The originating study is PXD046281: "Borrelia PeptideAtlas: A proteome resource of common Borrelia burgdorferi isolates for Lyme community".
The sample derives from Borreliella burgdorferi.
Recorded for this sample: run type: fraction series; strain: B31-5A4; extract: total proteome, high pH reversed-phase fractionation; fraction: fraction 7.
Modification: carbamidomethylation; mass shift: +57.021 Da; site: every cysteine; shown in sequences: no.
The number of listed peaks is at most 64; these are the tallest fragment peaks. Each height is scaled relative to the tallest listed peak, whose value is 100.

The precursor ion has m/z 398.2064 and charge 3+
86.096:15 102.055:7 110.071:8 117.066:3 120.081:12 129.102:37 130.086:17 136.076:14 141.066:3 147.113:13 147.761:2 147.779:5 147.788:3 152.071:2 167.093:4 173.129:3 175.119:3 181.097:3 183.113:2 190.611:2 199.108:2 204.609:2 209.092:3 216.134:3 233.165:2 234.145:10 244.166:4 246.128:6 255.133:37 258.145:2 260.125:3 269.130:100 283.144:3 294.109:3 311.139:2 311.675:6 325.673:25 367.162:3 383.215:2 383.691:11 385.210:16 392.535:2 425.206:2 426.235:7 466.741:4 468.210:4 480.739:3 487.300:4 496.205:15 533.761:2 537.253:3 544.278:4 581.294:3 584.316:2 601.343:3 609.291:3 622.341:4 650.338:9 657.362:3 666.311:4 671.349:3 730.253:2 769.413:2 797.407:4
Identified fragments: -
Best match: no reliable match